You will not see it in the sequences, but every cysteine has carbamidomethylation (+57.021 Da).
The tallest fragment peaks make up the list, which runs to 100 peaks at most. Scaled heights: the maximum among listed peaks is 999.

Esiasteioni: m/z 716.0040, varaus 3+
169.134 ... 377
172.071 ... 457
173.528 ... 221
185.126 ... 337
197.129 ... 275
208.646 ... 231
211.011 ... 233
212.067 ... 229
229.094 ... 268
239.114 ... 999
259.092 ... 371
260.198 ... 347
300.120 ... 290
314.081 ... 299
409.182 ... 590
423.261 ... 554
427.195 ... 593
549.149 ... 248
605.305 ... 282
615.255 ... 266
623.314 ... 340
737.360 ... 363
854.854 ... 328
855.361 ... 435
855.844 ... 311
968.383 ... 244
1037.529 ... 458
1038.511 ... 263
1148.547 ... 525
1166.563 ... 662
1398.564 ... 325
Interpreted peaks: 260.198 y2 +IK | 423.261 y3 +Y | 1037.529 y8 | 1166.563 y9 +E | 239.114 b2 +TH | 427.195 b4 +ST | 623.314 b6 +PV | 737.360 b7 +N | 1148.547 y9-18 | 409.182 b4-18 | 605.305 b6-18 | 169.134 internal PV-28 | 197.129 internal PV | 229.094 internal NN | 259.092 internal EE
Peptide call: THSTPVNNEEDQEELYIK
Estimated confidence: 90%
Close rivals: none found
Molecular formula: C91H140N24O36 | Theoretical neutral mass: 2144.9862 Da | Mass error: +1.8 ppm | Bond coverage: 8 of 17 | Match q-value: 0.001 | Neutral mass: 2144.990 Da | Peptide ends: one end was not made by the enzyme | Order taken from the database: T1-H2, S3-T4, P5-V6, N8-E9, D11-L15, I17-K18

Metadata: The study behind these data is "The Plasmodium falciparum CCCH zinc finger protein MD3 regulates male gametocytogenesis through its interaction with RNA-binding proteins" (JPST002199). Experimental condition: organism: Plasmodium falciparum. Protease used: trypsin. Spectra were acquired by HCD fragmentation.